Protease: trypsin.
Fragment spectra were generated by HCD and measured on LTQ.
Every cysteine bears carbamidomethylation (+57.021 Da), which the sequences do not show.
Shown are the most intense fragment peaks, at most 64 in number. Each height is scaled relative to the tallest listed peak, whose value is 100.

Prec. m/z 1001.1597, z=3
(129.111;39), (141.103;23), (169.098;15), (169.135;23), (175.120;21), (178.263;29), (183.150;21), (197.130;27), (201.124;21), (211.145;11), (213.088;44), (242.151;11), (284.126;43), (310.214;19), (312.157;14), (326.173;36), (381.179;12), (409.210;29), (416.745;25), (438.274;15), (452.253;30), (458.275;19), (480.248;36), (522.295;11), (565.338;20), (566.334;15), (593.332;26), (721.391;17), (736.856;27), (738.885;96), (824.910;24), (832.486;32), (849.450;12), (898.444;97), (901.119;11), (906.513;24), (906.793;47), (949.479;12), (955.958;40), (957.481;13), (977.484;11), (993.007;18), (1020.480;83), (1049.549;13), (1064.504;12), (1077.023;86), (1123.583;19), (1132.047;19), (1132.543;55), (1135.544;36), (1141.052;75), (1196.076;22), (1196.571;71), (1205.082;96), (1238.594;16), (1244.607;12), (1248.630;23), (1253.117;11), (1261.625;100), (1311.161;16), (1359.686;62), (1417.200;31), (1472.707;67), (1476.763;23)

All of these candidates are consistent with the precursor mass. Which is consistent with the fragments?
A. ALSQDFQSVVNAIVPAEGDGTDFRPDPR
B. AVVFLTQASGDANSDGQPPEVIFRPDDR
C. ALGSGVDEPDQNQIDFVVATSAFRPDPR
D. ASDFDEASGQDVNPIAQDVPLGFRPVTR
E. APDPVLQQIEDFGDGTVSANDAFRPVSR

APDPVLQQIEDFGDGTVSANDAFRPVSR, choice E. Count of matched b and y ions: 1 for A, 1 for B, 2 for C, 3 for D and 24 for E.

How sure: confident
Peak annotations: 175.120 [y1], 458.275 [y4], 832.486 [y7], 416.745 [y7++], 1476.763 [y14], 738.885 [y14++], 824.910 [y16++], 898.444 [y17++], 955.958 [y18++], 1020.480 [y19++], 1077.023 [y20++], 1141.052 [y21++], 1205.082 [y22++], 1261.625 [y23++], 1311.161 [y24++], 1359.686 [y25++], 906.793 [y25+++], 1417.200 [y26++], 977.484 [y27+++], 169.098 [b2], 284.126 [b3], 381.179 [b4], 480.248 [b5], 593.332 [b6], 721.391 [b7], 849.450 [b8], 1132.047 [y21-H2O++], 1132.543 [y21-NH3++], 1196.076 [y22-H2O++], 1196.571 [y22-NH3++], 1253.117 [y23-NH3++], 141.103 [a2], 452.253 [a5], 565.338 [a6], 169.135 [internal PV-CO], 197.130 [internal PV], 201.124 [internal TV], 213.088 [internal PD], 242.151 [internal LQ], 310.214 [internal PVL], 312.157 [internal DPV], 409.210 [internal PDPV], 438.274 [internal PVLQ], 522.295 [internal PDPVL], 566.334 [internal PVLQQ]